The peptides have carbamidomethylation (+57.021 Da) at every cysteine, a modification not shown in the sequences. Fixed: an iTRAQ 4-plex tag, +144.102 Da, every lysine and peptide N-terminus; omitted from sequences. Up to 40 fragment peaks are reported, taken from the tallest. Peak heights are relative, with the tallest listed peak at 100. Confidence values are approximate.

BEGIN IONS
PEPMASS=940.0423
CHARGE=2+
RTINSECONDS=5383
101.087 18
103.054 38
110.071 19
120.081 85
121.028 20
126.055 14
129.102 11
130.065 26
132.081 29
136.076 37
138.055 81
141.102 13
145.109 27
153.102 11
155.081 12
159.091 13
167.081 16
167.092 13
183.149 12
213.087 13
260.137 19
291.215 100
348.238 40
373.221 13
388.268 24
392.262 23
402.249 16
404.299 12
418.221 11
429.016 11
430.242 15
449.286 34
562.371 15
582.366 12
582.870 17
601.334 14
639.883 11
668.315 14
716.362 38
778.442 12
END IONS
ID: DLLDDLKSELTGK
ID confidence: very high
Modifications: only the fixed ones
Mass error: +1.3 ppm
Matched intensity: 37%
Cleavages seen: 9 of 12
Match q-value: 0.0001
From protein: Annexin A5 (ANXA5, P08758)
Species: Homo sapiens
Observed mass: 1878.070 Da
Identified fragments:
intact tag 145.11
b1 260.14
y1 291.22
y2 348.24
b2 373.22
y3 449.29
y4 562.37
y8(2+) 582.37
y8(2+) isotope 582.87
b4 601.33
y9(2+) 639.88
b5 716.36
y6 778.44

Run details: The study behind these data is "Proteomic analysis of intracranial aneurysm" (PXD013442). Organism(s): Homo sapiens. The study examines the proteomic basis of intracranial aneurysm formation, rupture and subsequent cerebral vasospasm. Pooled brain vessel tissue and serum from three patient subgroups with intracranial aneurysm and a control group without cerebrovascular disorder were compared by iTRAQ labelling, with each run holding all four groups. The sample: material: brain vessel tissue; groups in itraq mix: control and three intracranial aneurysm subgroups (pooled). The digest was prepared with trypsin. These are HCD spectra acquired on LTQ Orbitrap.